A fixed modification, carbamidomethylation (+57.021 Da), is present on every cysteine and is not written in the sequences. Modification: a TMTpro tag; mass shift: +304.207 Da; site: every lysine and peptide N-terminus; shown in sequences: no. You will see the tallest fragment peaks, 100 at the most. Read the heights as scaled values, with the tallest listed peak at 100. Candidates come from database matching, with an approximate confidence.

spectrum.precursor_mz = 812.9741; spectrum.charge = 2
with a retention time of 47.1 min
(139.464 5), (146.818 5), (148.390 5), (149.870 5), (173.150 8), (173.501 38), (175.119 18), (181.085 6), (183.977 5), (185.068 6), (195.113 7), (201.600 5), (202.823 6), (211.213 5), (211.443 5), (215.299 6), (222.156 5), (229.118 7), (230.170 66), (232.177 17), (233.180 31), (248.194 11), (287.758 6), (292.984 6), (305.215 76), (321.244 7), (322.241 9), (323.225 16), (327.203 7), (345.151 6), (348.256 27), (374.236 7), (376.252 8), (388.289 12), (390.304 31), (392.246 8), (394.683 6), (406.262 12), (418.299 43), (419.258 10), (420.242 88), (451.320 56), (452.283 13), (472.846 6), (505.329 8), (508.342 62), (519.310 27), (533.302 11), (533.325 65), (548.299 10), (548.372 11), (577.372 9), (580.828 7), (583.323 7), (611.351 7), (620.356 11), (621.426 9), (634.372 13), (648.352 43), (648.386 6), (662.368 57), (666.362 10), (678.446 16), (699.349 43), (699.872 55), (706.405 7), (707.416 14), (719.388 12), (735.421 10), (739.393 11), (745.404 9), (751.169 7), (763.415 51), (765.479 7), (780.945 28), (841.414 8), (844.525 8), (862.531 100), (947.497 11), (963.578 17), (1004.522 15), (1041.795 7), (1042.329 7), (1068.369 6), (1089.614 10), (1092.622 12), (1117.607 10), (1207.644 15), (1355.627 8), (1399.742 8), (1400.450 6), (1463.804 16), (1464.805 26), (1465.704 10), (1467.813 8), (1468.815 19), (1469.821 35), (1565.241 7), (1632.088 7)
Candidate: LDETPSGIGK, near certain, 99%
Modifications: only the fixed ones; Chemical formula: C59[13C]14H123N13[15N]4O23; Theoretical neutral mass: 1623.9329 Da; Precursor mass error: +0.5 ppm; Matched intensity: 41%; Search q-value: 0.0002; From protein: Chromobox 8 (Cbx8, A6HL67); Taxon: Rattus norvegicus; Measured neutral mass: 1623.934 Da; Residues the ladder does not order: none
Fragment matches: whole tag 305.215, y5-18^2 374.236, a1 390.304, b1 418.299, y1 451.320, a2 505.329, y2 508.342, b2 533.325, y3 621.426, a3 634.372, b3 662.368, y4 678.446, a4 735.421, b4-18 745.404, b4 763.415, y5 765.479, y6-18 844.525, y6 862.531, b6 947.497, y7 963.578, b7 1004.522, a8 1089.614, y8 1092.622, b8 1117.607, y9 1207.644

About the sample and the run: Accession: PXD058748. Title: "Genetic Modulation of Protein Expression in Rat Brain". Species sampled: Rattus norvegicus. Sample details: material: whole brain. enzyme=trypsin. The measurements used Orbitrap Fusion as the mass spectrometer and HCD for fragmentation.